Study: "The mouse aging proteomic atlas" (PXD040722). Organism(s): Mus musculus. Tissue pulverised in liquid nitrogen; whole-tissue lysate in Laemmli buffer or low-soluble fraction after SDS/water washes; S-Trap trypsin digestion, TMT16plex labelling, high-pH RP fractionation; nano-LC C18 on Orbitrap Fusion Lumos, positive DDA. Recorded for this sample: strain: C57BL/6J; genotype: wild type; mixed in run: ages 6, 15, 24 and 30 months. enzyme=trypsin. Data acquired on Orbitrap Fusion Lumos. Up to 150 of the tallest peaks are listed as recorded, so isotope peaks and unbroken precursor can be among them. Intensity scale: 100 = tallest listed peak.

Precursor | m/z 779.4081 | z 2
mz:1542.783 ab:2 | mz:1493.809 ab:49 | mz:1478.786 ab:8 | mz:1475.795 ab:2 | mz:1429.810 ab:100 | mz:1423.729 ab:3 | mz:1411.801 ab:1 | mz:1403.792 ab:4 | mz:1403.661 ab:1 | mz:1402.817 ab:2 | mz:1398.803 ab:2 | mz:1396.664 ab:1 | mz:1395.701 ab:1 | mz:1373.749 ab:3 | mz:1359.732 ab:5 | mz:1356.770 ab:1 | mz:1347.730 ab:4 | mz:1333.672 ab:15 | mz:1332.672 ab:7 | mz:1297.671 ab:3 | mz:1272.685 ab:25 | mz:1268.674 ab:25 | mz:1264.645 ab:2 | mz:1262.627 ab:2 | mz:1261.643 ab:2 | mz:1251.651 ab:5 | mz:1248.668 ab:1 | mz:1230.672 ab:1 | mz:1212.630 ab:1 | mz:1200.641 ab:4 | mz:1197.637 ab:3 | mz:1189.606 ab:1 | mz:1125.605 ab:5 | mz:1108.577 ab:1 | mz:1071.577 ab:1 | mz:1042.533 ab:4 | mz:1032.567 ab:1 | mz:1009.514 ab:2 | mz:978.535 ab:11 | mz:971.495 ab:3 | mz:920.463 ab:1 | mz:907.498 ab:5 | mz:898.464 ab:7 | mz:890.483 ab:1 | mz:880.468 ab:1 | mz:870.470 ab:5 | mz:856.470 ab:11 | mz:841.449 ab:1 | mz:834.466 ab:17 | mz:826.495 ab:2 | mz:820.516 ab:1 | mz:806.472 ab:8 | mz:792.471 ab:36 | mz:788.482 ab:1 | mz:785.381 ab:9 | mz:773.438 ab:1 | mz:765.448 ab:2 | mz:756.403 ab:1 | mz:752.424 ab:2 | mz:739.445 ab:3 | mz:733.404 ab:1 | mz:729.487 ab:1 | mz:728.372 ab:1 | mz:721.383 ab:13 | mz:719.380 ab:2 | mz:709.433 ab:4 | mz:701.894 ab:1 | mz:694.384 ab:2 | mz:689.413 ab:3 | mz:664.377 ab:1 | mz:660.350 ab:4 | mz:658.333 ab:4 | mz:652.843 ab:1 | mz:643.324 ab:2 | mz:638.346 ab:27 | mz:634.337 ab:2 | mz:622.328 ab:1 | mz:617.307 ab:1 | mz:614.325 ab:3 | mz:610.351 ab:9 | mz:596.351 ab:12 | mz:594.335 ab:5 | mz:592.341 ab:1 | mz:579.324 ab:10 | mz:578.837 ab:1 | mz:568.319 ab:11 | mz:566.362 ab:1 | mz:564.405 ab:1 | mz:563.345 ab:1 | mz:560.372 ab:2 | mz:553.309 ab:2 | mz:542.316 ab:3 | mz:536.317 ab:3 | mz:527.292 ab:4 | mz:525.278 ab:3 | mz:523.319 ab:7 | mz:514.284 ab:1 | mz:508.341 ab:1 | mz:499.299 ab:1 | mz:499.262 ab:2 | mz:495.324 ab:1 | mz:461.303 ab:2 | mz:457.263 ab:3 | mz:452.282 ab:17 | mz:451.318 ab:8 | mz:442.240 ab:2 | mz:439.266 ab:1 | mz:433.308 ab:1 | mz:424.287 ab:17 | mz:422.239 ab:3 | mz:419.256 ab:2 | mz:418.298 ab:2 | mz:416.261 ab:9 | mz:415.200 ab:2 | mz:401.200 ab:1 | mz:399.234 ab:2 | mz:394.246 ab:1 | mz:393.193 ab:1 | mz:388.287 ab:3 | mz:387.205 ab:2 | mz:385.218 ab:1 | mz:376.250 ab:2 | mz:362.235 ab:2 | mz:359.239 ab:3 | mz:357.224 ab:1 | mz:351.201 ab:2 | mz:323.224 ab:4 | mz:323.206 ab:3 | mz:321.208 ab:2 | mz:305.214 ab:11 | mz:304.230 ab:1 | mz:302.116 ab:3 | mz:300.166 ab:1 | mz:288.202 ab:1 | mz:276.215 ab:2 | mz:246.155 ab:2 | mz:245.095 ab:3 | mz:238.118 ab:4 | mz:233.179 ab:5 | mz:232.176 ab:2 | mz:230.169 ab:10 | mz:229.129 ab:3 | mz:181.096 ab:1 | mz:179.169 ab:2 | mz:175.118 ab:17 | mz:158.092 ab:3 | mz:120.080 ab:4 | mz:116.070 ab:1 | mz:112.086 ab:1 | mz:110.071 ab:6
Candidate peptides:
#1 [+304.2071]-FADM[+15.9949]IPM[+15.9949]GLAR, high, 99%
Mods: a TMTpro tag on the N-terminus, oxidation on M4 and oxidation on M7 | Calculated mass: 1556.8016 Da | Share of listed intensity explained: 30% | Bonds covered: 9 of 10 | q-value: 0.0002 | From protein: Cytochrome P450 2A5 (Cyp2a5, P20852) | Residues: 362-372 | Observed mass: 1556.802 Da | Order not shown by the fragments: P6-M7
Peak identities: y1 = 175.118, y2 = 246.155, y3 = 359.239, y4 = 416.261, y6 = 660.350, y7 = 773.438, y8 = 920.463, b1 = 452.282, b2 = 523.319, b3 = 638.346, b4 = 785.381, b5 = 898.464, y1-17 = 158.092, y2-17 = 229.129, y4-17 = 399.234, y5-64 = 499.299, y6-64 = 596.351, y6-17 = 643.324, y7-64 = 709.433, y7-17 = 756.403, y8-64 = 856.470, y9-64 = 971.495, y10-64 = 1042.533, b4-64 = 721.383, b5-64 = 834.466, b9-64 = 1248.668, a1 = 424.287, a2 = 495.324, a3 = 610.351, a5 = 870.470, immonium R-17 = 112.086, immonium F = 120.080, cleaved tag = 305.214